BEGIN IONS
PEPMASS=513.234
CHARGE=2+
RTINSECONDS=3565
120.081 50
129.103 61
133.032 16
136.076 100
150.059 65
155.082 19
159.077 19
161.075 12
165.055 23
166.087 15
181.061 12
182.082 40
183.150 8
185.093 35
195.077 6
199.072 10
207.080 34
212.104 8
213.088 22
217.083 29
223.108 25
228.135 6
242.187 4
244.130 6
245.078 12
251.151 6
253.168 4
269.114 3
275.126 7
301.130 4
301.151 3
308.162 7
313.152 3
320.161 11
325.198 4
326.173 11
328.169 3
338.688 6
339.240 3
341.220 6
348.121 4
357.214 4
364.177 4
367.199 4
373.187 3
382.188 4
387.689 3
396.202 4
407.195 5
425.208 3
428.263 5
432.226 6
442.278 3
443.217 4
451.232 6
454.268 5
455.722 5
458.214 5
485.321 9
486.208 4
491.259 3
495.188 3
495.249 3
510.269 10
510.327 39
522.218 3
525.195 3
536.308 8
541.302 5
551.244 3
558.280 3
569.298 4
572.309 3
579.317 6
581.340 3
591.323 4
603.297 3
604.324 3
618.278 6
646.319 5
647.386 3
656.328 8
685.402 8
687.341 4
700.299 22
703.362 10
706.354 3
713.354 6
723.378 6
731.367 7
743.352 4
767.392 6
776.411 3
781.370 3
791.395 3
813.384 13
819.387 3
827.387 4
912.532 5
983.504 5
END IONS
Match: DPLKDSYGM 99%
Chemical formula: C44H68N10O16S
Calculated mass: 1024.4535 Da
Bond coverage: 8 of 8
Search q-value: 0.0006
Precursor neutral mass: 1024.453 Da
Residues whose order the peaks leave open: none
Fragment ions: 150.06 y1 +M; 207.08 y2 +G; 700.30 y6; 813.38 y7 +L; 407.20 y7^2+; 455.72 y8^2+ +P; 213.09 b2 +DP; 326.17 b3 +L; 454.27 b4 +K; 569.30 b5 +D; 656.33 b6 +S; 819.39 b7 +Y; 195.08 b2-H2O; 308.16 b3-H2O; 185.09 a2; 541.30 a5; 791.40 a7; 339.24 PLK internal; 357.21 LKD internal; 136.08 Y immonium

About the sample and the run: Material from Homo sapiens was analysed. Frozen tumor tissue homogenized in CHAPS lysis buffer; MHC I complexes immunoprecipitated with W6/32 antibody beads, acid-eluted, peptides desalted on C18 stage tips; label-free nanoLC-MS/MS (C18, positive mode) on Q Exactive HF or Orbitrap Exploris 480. Sample details: material: lung tumor tissue; clinical group: non-small cell lung carcinoma; extract: MHC class I immunoprecipitation (W6/32), eluted peptides. The experiment did not involve protease digestion of the sample.